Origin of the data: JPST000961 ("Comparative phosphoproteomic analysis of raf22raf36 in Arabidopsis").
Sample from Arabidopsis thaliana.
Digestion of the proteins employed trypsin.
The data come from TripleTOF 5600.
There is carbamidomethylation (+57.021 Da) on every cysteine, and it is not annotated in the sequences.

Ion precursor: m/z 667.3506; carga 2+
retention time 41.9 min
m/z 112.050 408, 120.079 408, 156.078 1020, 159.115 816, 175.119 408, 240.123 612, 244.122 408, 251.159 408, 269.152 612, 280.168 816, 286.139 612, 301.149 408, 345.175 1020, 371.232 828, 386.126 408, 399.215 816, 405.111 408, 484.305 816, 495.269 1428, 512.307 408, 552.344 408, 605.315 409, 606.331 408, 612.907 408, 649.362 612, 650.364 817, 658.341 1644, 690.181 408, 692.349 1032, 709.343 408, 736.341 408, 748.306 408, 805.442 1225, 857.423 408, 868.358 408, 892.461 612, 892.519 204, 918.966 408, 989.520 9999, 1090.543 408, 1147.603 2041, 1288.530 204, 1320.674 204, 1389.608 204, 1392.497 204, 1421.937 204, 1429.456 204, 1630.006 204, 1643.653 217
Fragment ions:
175.119	y1
605.315	y5
692.349	y6
805.442	y7
892.461	y8
989.520	y9
495.269	y9²⁺
1147.603	y11
345.175	b4
159.115	a2
658.341	p-H2O²⁺
286.139	int(TPS)
Match: SVGTPSLSSTEIR, 99%
Modified residues: none; Elemental formula: C55H96N16O22; Bond coverage: 7 of 12; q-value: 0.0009; Stretches of unproven order: S1-V2, G3-T4, S9-I12